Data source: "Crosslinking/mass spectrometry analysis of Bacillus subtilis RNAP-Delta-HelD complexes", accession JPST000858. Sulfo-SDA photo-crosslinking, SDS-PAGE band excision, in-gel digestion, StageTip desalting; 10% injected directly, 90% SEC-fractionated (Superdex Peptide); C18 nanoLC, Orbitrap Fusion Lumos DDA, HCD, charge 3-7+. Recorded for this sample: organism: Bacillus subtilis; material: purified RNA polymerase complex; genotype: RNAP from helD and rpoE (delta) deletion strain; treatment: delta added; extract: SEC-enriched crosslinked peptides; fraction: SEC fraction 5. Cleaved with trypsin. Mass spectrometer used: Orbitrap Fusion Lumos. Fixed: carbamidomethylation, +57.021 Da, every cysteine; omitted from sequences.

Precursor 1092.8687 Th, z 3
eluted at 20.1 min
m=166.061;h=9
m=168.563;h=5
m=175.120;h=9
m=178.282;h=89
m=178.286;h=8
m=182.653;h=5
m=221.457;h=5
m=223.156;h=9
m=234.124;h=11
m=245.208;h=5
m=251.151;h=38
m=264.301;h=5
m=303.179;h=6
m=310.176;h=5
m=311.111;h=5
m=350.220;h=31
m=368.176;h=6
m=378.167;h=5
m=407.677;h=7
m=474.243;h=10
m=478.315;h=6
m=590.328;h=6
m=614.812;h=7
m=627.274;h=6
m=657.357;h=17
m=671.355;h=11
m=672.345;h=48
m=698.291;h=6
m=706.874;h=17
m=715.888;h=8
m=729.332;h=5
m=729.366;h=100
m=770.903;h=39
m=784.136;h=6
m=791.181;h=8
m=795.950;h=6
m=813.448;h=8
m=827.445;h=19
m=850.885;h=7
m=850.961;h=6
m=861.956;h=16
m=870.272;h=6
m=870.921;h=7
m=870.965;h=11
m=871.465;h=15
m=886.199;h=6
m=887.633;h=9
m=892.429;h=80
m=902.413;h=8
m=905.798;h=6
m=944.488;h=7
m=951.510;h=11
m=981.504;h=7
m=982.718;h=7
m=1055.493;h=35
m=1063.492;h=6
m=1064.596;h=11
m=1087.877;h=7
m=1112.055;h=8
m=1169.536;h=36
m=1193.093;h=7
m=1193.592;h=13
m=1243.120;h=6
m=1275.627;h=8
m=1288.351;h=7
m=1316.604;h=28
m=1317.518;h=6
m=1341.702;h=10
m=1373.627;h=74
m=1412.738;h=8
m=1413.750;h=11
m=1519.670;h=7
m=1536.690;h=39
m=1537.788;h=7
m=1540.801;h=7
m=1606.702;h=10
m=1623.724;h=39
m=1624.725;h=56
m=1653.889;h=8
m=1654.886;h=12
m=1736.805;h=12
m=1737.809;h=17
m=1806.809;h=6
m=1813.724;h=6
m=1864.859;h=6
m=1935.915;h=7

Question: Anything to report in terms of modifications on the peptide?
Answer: Yes, as follows: oxidation on M8.

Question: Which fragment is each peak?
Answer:
* 175.120 = y1
* 223.156 = a2
* 251.151 = b2
* 303.179 = y2
* 350.220 = b3
* 474.243 = y4
* 478.315 = b4
* 671.355 = b12^2+
* 672.345 = y6
* 706.874 = b13^2+
* 729.366 = y7
* 770.903 = b14^2+
* 827.445 = b15^2+
* 861.956 = b16-H2O^2+
* 870.965 = b16^2+
* 871.465 = b16^2+ 13C
* 892.429 = y8
* 951.510 = b8
* 1055.493 = y9
* 1064.596 = b9
* 1169.536 = y10
* 1193.093 = b21^2+
* 1193.592 = b21^2+ 13C
* 1316.604 = y11
* 1341.702 = b12
* 1373.627 = y12
* 1412.738 = b13
* 1413.750 = b13 13C
* 1519.670 = y13-NH3
* 1536.690 = y13
* 1540.801 = b14
* 1606.702 = y14-NH3
* 1623.724 = y14
* 1624.725 = y14 13C
* 1653.889 = b15
* 1654.886 = b15 13C
* 1736.805 = y15
* 1737.809 = y15 13C
* 1864.859 = y16
* 1935.915 = y17

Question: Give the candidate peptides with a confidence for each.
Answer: IHVKPTQM[Oxidation]IGGYAQLSYGFNYYGPTGNQR (prob. 0.99)

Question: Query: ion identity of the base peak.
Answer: m/z 729.366 is labelled y7, which refers to the last 7 residues (GPTGNQR), charge 1+.

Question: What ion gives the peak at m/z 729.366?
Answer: That's y7 at m/z 729.366, in other words the last 7 residues (GPTGNQR), charge 1+.

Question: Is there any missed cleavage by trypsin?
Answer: The peptide contains none.